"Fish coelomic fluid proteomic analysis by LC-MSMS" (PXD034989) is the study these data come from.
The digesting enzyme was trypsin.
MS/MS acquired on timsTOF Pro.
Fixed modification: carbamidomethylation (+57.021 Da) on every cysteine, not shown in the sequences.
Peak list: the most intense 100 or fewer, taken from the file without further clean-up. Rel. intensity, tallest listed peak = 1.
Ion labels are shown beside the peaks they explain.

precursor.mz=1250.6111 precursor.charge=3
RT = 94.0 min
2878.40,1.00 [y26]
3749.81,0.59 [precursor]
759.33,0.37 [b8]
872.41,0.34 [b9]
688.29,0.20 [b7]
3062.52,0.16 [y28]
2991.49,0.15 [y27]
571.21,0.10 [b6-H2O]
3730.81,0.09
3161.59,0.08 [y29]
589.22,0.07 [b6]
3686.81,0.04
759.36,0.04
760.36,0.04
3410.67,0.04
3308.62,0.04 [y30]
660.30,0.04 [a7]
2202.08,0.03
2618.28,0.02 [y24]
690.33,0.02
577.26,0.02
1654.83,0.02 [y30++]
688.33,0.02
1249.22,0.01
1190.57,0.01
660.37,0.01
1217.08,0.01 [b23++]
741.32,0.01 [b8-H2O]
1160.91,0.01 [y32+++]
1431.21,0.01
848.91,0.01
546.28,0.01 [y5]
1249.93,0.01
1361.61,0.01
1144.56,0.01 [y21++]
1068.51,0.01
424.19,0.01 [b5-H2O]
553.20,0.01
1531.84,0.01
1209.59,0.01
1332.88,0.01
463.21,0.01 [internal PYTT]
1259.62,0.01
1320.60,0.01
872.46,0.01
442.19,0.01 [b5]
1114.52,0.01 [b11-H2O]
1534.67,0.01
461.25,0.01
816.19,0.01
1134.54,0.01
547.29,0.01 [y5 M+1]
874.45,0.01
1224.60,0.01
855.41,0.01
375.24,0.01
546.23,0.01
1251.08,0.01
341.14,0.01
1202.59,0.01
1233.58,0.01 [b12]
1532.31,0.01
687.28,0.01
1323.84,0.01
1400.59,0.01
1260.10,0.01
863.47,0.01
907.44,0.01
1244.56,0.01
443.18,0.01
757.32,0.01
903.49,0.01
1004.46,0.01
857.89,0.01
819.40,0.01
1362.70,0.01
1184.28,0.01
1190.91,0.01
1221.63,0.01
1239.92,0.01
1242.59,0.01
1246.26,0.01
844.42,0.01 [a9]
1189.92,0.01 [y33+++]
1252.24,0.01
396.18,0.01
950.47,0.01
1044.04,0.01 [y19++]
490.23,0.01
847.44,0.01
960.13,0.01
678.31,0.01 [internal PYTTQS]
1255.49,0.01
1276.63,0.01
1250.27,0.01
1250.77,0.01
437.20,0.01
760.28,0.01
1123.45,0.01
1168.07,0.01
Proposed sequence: (pyro)-QASATM(ox)VALPYTTQSNSYIHIGVDTAELELGDNLK
Assignment confidence: 0.90
Runners-up: -
Backbone bonds with an ion: 13 of 34
Neutral mass: 3748.811 Da